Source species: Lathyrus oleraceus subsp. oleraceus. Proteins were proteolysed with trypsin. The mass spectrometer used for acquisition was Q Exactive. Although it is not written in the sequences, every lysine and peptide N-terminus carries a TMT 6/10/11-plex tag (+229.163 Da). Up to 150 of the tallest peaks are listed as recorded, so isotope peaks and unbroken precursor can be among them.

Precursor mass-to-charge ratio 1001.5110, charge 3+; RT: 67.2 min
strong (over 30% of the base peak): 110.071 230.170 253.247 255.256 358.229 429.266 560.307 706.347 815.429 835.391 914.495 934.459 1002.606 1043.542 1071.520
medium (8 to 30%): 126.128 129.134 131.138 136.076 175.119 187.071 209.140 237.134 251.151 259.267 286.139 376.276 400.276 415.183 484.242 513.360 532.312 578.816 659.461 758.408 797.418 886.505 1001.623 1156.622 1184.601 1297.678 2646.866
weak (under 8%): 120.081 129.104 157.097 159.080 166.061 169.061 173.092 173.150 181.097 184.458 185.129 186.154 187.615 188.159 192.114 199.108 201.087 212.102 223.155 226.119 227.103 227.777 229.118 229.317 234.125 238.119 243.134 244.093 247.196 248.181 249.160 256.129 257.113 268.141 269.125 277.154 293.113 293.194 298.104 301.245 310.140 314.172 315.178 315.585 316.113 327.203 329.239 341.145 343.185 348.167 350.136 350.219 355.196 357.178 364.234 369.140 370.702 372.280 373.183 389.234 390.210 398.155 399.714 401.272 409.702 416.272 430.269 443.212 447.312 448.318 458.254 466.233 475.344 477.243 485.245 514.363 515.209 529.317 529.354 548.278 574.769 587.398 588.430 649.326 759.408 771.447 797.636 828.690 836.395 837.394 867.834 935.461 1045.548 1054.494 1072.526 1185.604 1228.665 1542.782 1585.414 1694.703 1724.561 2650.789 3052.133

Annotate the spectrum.
175.119 y1, 390.210 y3, 477.243 y4, 548.278 y5, 649.326 y6, 706.347 y7, 835.391 y8, 934.459 y9, 1071.520 y10, 1184.601 y11, 1297.678 y12, 358.229 b1, 429.266 b2, 560.307 b3, 758.408 b5, 815.429 b6, 914.495 b7, 1043.542 b8, 1156.622 b9, 373.183 y3-NH3, 1054.494 y10-NH3, 797.418 b6-H2O, 401.272 a2, 532.312 a3, 886.505 a7, 157.097 int GV, 169.061 int EG-H2O, 173.092 int TA, 181.097 int PT-H2O, 185.129 int LA, 187.071 int EG, 199.108 int PT, 201.087 int AE, 209.140 int HV-CO, 223.155 int LH-CO, 229.118 int VE, 237.134 int HV, 238.119 int PTG-H2O, 243.134 int EL, 249.160 int YI-CO, 251.151 int LH, 256.129 int PTG, 277.154 int YI, 286.139 int GVE, 293.113 int EY, 298.104 int EGE-H2O, 314.172 int ELA, 316.113 int EGE, 350.136 int GEY, 350.219 int LHV, 355.196 int PTGV, 364.234 int ILH, 443.212 int ELAE, 484.242 int PTGVE, 110.071 Imm-H, 136.076 Imm-Y, 230.170 whole tag, 126.128 reporter ion, 129.134 reporter ion, 131.138 reporter ion, 430.269 b2 iso1, 485.245 int PTGVE iso1, 759.408 b5 iso1, 836.395 y8 iso1, 935.461 y9 iso1, 1072.526 y10 iso1, 1185.604 y11 iso1

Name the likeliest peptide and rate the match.
QAMPTGVELAEGEYILHVEGTASSQR (99%)